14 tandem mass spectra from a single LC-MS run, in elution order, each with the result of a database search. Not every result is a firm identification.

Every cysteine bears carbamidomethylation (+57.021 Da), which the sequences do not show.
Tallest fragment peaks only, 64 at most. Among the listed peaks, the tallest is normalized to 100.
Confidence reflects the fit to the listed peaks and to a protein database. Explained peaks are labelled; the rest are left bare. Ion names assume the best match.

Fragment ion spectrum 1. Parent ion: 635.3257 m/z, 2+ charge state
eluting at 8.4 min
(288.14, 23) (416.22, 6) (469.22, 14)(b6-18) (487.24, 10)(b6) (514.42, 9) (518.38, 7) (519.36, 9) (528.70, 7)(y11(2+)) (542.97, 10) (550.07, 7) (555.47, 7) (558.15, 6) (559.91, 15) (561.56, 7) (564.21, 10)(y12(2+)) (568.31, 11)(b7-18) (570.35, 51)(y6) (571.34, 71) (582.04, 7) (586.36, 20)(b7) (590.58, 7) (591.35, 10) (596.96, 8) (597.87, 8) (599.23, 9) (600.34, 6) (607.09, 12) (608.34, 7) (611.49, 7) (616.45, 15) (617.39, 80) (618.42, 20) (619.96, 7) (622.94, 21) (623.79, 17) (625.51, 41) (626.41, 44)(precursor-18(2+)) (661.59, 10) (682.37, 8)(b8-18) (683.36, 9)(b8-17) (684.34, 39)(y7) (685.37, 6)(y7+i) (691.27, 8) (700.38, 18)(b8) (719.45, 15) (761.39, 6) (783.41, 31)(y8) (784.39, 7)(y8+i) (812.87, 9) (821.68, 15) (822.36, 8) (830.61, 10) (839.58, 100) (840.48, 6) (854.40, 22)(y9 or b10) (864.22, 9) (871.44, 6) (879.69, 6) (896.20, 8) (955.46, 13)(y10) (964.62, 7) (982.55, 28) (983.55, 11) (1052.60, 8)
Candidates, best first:
1. AAATTAVNPGPDGK [99%]
Molecular formula: C53H88N16O20
Explained intensity: 30%
Backbone bonds with an ion: 6 of 13
Order not fixed by the main ion series: T5-A6, P9-K14

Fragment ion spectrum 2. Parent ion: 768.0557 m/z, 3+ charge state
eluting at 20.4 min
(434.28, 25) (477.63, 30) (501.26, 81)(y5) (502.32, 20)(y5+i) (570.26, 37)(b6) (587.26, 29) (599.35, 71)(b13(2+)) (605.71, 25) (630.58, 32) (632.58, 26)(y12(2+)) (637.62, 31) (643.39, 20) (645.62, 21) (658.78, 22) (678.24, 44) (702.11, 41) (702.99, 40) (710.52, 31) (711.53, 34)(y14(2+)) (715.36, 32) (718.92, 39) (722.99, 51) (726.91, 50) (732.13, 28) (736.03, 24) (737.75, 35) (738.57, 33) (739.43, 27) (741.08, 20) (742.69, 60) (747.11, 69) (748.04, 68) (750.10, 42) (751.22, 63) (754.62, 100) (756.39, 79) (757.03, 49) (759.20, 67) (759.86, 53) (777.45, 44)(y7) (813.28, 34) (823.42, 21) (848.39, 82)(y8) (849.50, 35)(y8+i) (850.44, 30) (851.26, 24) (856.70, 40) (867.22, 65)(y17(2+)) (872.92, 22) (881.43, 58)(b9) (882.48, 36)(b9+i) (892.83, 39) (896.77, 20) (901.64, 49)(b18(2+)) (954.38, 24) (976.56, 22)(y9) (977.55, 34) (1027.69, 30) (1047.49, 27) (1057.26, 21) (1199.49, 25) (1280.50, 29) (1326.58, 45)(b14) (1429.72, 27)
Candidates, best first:
1. GGARVEPVDASGTEKAFEPATGR [90%]
Molecular formula: C97H156N30O35
Explained intensity: 28%
Backbone bonds with an ion: 8 of 22
Order not fixed by the main ion series: G1-E6, P7-D9, A10-S11, G12-T13, F17-E18, P19-R23

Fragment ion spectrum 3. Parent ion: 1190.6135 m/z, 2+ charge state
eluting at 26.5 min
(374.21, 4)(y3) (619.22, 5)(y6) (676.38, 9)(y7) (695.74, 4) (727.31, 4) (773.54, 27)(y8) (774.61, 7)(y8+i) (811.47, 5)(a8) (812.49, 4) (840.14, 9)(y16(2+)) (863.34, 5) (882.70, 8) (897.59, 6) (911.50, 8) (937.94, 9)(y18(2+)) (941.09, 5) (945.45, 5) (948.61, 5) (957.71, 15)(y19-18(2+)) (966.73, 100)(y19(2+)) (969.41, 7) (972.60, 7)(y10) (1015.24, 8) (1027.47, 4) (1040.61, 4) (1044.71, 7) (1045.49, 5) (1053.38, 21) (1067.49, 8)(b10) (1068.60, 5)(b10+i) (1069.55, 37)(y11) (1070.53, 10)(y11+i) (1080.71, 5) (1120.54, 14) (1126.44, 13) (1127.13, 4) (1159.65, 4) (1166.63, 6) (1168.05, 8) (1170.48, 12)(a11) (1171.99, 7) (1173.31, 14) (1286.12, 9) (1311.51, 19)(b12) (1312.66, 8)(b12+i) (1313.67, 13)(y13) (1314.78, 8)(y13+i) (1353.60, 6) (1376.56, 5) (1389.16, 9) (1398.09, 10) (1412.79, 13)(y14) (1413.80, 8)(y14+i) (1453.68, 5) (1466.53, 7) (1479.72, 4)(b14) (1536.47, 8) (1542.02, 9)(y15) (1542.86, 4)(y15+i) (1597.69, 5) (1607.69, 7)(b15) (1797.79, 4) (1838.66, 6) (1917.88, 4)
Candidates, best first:
1. GLYDGPVHEVMLPAKPGSGTQAR [99%]
Molecular formula: C104H166N30O32S
Explained intensity: 58%
Backbone bonds with an ion: 13 of 22
Order not fixed by the main ion series: G1-D4, P6-V7, M11-L12, S18-T20, Q21-R23

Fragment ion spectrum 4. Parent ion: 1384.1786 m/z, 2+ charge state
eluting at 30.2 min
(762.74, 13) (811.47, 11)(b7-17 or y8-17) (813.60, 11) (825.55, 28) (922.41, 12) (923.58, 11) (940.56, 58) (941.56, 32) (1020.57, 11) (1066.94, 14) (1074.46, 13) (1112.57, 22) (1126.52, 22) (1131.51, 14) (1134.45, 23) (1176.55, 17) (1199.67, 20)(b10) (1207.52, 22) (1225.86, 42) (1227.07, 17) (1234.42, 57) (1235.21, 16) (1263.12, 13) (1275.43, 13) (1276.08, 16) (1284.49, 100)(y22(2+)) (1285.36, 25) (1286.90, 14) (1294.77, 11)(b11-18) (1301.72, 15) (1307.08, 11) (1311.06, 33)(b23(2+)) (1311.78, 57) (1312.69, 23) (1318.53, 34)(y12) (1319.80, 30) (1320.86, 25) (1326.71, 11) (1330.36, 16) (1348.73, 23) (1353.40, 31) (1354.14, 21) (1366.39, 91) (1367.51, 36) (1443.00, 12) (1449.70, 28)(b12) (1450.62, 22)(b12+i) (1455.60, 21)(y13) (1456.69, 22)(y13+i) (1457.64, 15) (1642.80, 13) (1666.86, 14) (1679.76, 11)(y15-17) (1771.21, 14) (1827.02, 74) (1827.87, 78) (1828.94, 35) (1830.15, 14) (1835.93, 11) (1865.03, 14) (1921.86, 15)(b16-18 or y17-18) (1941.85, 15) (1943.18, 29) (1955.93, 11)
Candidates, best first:
1. SLPTWENENKIHCTQTLLEGDGPK [90%]
Molecular formula: C119H187N33O41S
Explained intensity: 20%
Backbone bonds with an ion: 5 of 23
Order not fixed by the main ion series: S1-L2, P3-K10, C13-P23

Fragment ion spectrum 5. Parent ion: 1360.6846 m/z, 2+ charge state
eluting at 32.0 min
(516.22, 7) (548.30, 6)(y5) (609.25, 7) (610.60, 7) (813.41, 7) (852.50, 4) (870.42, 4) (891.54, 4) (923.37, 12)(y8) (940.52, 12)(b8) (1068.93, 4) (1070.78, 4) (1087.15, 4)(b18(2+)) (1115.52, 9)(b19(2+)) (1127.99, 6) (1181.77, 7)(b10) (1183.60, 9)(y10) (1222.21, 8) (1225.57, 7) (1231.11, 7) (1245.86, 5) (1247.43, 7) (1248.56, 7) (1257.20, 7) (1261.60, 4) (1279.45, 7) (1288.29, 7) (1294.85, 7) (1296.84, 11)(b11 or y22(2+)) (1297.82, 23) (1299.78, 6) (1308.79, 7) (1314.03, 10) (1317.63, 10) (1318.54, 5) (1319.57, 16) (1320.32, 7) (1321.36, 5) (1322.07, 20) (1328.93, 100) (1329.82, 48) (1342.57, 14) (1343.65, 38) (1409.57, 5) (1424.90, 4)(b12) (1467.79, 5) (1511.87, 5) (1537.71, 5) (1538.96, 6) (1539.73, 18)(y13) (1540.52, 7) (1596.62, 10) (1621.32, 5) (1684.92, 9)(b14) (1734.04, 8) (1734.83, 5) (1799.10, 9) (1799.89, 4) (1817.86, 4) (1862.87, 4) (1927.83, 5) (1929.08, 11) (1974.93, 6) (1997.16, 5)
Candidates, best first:
1. KLNVVEQEKIDQLM(+15.99)IEMDGTENK [85%]
Molecular formula: C114H194N30O42S2
Explained intensity: 15%
Backbone bonds with an ion: 8 of 22
Order not fixed by the main ion series: K1-E8, K9-I10, D11-Q12, E16-D18, T20-K23

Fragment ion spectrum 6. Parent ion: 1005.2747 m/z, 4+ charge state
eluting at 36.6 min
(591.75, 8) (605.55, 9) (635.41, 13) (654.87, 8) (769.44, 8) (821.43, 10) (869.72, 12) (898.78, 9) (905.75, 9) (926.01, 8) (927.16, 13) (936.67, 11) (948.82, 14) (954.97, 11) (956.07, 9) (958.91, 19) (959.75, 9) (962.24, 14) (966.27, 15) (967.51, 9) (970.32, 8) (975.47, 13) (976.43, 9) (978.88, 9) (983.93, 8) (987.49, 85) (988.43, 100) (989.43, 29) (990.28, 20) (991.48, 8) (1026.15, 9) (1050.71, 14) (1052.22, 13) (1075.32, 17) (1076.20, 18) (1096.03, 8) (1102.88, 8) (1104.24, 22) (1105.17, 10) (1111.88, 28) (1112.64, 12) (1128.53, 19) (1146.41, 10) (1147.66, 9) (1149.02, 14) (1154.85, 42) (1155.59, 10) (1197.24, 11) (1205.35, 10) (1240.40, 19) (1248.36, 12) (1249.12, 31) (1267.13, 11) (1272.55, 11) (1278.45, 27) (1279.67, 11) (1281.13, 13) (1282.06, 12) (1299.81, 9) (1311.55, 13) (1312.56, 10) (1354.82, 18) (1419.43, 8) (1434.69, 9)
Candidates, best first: unidentified

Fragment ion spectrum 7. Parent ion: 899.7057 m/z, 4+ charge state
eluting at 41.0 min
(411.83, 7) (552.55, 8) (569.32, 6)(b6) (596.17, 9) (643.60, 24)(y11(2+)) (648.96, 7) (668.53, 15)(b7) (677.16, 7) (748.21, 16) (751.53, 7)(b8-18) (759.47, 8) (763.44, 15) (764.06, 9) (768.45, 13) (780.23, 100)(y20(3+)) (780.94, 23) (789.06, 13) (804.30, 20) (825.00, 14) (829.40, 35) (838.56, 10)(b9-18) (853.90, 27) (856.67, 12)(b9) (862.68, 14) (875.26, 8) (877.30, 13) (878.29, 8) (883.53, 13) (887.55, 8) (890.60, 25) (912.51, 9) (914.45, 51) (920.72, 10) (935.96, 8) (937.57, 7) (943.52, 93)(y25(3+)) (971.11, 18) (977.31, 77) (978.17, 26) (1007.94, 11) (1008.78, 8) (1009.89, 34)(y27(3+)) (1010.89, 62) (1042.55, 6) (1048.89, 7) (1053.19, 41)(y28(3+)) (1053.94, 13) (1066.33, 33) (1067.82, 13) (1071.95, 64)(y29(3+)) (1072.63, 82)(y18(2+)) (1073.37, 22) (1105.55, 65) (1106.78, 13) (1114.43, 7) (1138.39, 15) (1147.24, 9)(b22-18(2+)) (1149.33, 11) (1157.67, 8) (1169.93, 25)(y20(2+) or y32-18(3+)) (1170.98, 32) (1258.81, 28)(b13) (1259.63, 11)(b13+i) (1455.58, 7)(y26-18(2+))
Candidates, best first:
1. ALVVGEVTSGGCQPPQTYHVDDTHLYITIPTAR [90%]
Molecular formula: C158H247N43O51S
Explained intensity: 40%
Backbone bonds with an ion: 9 of 32
Order not fixed by the main ion series: A1-V4, G10-Q13, Q16-D22, T23-R33

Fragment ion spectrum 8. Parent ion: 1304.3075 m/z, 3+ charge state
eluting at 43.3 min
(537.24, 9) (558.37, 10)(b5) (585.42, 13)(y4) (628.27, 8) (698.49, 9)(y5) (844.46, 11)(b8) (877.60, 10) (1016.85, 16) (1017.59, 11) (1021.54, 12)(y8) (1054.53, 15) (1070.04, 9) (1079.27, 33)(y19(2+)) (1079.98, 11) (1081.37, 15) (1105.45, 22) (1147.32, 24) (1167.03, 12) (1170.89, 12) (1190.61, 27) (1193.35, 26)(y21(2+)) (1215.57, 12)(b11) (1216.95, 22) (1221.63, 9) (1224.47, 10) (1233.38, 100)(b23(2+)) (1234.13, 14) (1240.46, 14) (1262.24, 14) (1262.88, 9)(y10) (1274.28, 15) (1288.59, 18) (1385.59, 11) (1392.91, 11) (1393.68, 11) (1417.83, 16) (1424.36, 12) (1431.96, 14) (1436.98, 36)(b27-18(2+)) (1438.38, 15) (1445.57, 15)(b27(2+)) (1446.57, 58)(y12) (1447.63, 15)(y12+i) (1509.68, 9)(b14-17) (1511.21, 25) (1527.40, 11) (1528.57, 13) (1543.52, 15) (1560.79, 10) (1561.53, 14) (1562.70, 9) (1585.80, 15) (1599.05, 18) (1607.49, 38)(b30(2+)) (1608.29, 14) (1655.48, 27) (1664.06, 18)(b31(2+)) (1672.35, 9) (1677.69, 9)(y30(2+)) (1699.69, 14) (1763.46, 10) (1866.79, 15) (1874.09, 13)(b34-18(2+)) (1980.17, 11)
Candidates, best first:
1. EFPIANGDRQSPVDIDTGTAQHDPSLQPLLICYDK [90%]
Molecular formula: C170H264N46O58S
Explained intensity: 41%
Backbone bonds with an ion: 10 of 34
Order not fixed by the main ion series: E1-A5, N6-D8, R9-S11, P12-D14, I15-D16, T17-D23, P24-S25, L26-Q27, P28-L30, C32-K35

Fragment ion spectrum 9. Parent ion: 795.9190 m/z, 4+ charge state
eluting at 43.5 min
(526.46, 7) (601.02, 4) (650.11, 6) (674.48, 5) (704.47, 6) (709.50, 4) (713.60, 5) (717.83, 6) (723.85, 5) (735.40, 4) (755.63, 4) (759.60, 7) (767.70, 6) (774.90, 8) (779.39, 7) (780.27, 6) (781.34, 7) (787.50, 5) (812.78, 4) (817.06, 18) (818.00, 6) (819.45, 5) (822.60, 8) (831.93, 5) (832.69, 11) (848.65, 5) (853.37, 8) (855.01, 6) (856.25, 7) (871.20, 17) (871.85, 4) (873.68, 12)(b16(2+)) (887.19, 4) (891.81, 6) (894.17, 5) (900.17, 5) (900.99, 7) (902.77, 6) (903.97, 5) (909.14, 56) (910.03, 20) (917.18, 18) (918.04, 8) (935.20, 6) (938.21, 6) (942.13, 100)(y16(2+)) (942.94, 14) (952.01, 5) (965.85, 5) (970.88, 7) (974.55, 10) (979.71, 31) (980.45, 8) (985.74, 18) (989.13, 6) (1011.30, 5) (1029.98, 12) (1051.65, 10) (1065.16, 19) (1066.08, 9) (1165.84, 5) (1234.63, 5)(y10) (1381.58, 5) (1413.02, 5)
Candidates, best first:
1. M(+15.99)GKLISATVHEDGYEVSIRLNYIQVSNK [98%]
Molecular formula: C139H226N38O45S
Explained intensity: 18%
Backbone bonds with an ion: 3 of 27
Order not fixed by the main ion series: M1-D12, G13-V16, S17-I18, R19-K28

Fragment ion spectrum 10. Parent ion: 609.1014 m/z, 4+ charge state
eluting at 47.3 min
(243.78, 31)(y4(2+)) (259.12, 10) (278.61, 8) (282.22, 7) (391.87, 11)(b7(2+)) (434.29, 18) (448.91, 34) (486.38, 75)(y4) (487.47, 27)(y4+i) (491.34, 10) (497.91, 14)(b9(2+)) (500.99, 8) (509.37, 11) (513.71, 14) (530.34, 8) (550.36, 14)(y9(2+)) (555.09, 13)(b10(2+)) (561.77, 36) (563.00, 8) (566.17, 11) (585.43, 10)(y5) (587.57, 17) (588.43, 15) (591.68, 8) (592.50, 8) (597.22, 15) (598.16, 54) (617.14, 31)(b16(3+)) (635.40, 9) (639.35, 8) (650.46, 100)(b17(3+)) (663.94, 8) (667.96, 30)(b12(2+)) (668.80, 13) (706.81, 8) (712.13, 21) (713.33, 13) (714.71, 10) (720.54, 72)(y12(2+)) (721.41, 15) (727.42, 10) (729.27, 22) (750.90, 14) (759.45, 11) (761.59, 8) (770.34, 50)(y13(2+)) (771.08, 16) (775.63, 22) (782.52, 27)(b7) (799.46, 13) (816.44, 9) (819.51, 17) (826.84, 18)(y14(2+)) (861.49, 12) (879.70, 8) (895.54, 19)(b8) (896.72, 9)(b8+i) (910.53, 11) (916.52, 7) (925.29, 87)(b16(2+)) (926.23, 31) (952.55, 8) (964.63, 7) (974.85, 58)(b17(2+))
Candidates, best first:
1. (+42.01)-AALKDQLIVNLLKEEQVPQNK [90%]
Molecular formula: C108H185N29O34
Explained intensity: 52%
Backbone bonds with an ion: 7 of 20
Order not fixed by the main ion series: A1-L7, K13-Q16, P18-K21

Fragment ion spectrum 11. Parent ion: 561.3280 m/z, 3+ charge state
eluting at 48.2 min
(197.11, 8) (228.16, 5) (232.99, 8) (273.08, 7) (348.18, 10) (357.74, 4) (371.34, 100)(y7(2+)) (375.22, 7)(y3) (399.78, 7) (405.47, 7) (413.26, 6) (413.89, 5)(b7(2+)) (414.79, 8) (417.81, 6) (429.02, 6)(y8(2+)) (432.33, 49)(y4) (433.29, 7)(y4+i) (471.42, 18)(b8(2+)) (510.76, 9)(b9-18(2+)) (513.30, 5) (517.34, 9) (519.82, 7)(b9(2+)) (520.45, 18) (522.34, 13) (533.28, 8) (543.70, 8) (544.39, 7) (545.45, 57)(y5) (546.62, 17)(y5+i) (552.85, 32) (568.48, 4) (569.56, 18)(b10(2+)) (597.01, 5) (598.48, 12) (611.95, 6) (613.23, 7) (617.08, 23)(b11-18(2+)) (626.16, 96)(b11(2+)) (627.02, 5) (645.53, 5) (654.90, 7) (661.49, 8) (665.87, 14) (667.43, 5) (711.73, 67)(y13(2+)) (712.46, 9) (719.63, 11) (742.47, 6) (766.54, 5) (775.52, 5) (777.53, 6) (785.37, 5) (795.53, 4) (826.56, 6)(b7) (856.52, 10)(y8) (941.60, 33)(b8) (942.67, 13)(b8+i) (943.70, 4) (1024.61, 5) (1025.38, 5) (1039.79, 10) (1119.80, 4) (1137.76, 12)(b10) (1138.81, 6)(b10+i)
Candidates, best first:
1. LFTTHLLDPVLGSLR [99%]
Molecular formula: C78H128N20O21
Explained intensity: 63%
Backbone bonds with an ion: 7 of 14
Order not fixed by the main ion series: L1-F2, T3-L7, S13-R15

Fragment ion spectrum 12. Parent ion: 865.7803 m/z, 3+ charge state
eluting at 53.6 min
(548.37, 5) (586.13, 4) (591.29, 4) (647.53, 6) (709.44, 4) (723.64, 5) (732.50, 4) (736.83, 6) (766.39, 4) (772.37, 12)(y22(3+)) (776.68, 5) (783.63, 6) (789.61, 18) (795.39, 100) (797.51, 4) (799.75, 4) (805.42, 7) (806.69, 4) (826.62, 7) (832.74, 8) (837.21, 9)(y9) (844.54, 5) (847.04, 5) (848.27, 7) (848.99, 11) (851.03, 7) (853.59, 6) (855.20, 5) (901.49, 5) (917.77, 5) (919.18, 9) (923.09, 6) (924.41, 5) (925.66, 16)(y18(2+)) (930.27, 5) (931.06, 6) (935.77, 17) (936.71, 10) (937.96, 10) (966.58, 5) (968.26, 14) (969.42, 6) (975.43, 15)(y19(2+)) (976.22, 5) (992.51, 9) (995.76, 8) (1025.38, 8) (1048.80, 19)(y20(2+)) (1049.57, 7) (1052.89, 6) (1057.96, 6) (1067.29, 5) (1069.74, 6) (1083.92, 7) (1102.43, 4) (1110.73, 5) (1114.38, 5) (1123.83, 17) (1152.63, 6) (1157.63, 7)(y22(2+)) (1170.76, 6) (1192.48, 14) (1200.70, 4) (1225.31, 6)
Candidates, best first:
1. (-17.03)-QAVSMFVQAVEEAKKEGGTVVYGGK [70%]

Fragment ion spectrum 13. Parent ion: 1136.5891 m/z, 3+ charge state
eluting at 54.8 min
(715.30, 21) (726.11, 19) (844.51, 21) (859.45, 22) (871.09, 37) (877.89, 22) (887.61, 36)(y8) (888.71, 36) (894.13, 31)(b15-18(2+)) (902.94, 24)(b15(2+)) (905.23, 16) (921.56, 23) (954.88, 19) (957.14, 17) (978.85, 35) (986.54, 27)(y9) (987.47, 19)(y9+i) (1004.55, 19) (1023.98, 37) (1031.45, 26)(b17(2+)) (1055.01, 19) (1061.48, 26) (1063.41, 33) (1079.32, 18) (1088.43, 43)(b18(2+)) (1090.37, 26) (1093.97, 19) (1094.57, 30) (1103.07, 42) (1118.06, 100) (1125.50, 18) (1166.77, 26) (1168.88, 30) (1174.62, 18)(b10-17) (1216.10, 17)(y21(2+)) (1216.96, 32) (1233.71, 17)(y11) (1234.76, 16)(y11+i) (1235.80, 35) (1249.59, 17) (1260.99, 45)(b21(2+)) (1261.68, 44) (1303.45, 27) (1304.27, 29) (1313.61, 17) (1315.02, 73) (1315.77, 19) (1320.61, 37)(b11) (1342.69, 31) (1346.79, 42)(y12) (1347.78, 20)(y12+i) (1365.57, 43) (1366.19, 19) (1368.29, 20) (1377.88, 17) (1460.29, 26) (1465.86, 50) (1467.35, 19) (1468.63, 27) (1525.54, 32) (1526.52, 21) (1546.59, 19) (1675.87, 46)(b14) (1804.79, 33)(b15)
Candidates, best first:
1. RFEETGQELTELLEEEKLSCVPVLVFANK [90%]
Molecular formula: C151H243N37O50S
Explained intensity: 27%
Backbone bonds with an ion: 8 of 28
Order not fixed by the main ion series: R1-E8, L9-E11, L12-E14, E16-K17, S19-C20, P22-K29

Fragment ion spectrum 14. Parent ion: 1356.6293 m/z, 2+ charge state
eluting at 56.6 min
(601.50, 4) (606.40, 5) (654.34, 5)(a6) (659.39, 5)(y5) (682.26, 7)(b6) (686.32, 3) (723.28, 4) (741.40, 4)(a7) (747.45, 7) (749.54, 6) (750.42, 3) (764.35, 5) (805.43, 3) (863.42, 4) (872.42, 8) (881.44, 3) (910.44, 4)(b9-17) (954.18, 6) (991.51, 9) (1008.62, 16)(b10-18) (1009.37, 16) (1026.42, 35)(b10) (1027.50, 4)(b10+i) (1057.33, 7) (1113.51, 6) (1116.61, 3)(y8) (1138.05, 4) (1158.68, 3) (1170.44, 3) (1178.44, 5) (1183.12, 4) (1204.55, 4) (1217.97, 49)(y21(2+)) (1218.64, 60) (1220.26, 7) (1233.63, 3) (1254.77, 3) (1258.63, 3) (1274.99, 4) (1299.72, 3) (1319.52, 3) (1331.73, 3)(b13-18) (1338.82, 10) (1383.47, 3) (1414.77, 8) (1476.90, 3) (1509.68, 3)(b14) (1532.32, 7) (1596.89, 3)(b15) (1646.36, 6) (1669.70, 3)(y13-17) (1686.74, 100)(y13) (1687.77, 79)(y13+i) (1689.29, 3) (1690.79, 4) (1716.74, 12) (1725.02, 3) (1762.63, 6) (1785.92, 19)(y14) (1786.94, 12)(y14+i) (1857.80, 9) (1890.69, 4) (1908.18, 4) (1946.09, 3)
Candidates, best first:
1. YNPGSYSSAVPLLCSYFFEEEPR [90%]
Molecular formula: C124H174N28O39S
Explained intensity: 55%
Backbone bonds with an ion: 7 of 22
Order not fixed by the main ion series: Y1-N2, P3-Y6, S7-A9, P11-C14, Y16-F18, E19-R23

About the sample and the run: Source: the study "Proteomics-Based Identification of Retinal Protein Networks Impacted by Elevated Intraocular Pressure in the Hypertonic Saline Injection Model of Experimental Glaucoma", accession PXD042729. Origin (species): Rattus norvegicus. The study asks how elevated intraocular pressure changes the retina proteome in a rat model of glaucoma. Ocular hypertension was induced in male retired breeder Brown Norway rats by hypertonic saline injection into an episcleral vein, and retinae were collected three weeks later. These were compared with normotensive control retinae by label-free shotgun proteomics, with selected proteins verified by targeted PRM. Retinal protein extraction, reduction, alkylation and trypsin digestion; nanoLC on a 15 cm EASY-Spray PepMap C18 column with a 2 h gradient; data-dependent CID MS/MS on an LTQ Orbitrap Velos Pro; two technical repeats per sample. Experimental condition: strain: Brown Norway; material: retina. Cleaved with trypsin. Acquired on LTQ Orbitrap Velos. Fragment masses are of low resolution, good to about 0.5 m/z.